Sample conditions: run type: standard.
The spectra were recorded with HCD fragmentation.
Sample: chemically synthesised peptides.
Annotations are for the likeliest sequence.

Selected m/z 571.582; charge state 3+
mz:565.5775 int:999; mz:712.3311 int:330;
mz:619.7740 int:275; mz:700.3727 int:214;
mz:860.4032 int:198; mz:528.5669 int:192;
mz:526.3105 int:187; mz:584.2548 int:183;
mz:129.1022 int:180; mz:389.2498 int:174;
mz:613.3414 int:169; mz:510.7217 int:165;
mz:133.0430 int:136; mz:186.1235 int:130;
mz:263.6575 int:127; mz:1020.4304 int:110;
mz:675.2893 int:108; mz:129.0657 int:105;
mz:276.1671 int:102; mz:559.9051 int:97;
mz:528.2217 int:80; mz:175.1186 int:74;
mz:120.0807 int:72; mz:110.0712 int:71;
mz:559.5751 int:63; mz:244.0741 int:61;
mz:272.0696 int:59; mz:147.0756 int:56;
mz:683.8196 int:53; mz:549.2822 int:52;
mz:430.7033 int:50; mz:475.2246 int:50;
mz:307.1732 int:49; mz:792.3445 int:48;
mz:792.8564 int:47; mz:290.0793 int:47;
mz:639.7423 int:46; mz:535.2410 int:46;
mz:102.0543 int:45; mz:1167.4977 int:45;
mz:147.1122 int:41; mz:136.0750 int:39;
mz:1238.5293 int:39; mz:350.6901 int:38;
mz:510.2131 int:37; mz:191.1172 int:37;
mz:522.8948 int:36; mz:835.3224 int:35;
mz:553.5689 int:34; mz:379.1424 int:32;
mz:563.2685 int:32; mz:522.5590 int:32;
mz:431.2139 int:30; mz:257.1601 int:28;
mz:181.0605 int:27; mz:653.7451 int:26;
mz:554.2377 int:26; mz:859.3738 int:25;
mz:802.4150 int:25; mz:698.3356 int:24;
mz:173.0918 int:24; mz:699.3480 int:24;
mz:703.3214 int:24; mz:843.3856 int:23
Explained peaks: 175.12 y1; 276.17 y2; 389.25 y3; 526.31 y4; 263.66 y4^2; 613.34 y5; 307.17 y5^2; 700.37 y6; 350.69 y6^2; 860.40 y7; 430.70 y7^2; 1020.43 y8; 510.72 y8^2; 1167.50 y9; 584.25 y9^2; 1238.53 y10; 619.77 y10^2; 683.82 y11^2; 712.33 y12^2; 475.22 y12^3; 792.34 y13^2; 528.57 y13^3; 290.08 b2; 186.12 y3-H2O^2; 843.39 y7-NH3; 703.32 y12-H2O^2; 272.07 b2-H2O; 528.22 b5-H2O; 675.29 b6-H2O; 835.32 b7-H2O; 653.75 b11-H2O^2; 102.05 a1; 565.58 precursor-H2O^3; 257.16 GKA internal; 379.14 AFC(+57.02) internal; 110.07 H immonium; 120.08 F immonium; 133.04 C(cam) immonium
Call: EC(+57.02)GKAFC(+57.02)C(+57.02)SSHLTR
Chance of being right: 0.99
Modifications: carbamidomethylation on C2, carbamidomethylation on C7 and carbamidomethylation on C8 | Formula: C68H109N23O23S3 | Monoisotopic mass: 1711.7229 Da | Matched intensity: 79% | Bond coverage: 13 of 13 | Precursor neutral mass: 1711.724 Da | Stretches of unproven order: none